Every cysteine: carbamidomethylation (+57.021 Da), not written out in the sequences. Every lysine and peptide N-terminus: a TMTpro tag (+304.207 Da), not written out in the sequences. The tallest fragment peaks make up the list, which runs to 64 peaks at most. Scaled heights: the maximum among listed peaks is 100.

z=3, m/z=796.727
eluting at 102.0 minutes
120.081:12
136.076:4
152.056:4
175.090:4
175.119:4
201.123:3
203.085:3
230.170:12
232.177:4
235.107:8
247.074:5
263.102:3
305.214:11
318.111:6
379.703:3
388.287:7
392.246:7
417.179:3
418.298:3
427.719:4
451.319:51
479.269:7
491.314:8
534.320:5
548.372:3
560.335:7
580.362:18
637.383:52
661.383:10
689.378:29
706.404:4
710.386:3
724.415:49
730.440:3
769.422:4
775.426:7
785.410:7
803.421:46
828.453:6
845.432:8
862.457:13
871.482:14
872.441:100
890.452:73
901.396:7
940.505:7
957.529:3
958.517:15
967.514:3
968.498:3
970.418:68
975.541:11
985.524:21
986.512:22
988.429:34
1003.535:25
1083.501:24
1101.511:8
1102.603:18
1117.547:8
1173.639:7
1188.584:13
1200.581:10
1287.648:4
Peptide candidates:
1) SVS[Phospho]ENSLVAMDFSGEK, 0.99
Modified residues: phosphorylation on S3
Molecular formula: C87[13C]14H165N20[15N]4O37PS
Intensity explained: 70%
Bond coverage: 13 of 15
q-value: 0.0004
Residues the ladder does not order: S3-N5
Fragment matches:
120.081:12 F immonium
136.076:4 n/a
152.056:4 n/a
175.090:4 int(AM-CO)
175.119:4 n/a
201.123:3 int(SL)
203.085:3 int(AM)
230.170:12 n/a
232.177:4 n/a
235.107:8 int(FS)
247.074:5 int(MD)
263.102:3 int(DF)
305.214:11 cleaved tag
318.111:6 int(AMD)
379.703:3 n/a
388.287:7 n/a
392.246:7 b1
417.179:3 int(VAMD)
418.298:3 n/a
427.719:4 n/a
451.319:51 y1
479.269:7 n/a
491.314:8 b2
534.320:5 n/a
548.372:3 n/a
560.335:7 b3-H3PO4
580.362:18 y2
637.383:52 y3
661.383:10 n/a
689.378:29 b4-H3PO4
706.404:4 y4-H2O
710.386:3 n/a
724.415:49 y4
730.440:3 n/a
769.422:4 n/a
775.426:7 n/a
785.410:7 n/a
803.421:46 b5-H3PO4
828.453:6 n/a
845.432:8 n/a
862.457:13 n/a
871.482:14 y5
872.441:100 n/a
890.452:73 b6-H3PO4
901.396:7 b5
940.505:7 n/a
957.529:3 n/a
958.517:15 n/a
967.514:3 n/a
968.498:3 y6-H2O
970.418:68 b6-H2O
975.541:11 n/a
985.524:21 n/a
986.512:22 y6
988.429:34 b6
1003.535:25 b7-H3PO4
1083.501:24 b7-H2O
1101.511:8 b7
1102.603:18 b8-H3PO4
1117.547:8 y7
1173.639:7 b9-H3PO4
1188.584:13 y8
1200.581:10 b8
1287.648:4 y9

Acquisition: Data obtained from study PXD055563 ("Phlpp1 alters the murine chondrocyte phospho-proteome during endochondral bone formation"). The sample analysed here came from Mus musculus. Conditions of this sample: material: chondrocytes; extract: phosphopeptide enriched (Fe-NTA); fraction: 07. The digesting enzyme was trypsin. Data were collected on Orbitrap Fusion Lumos.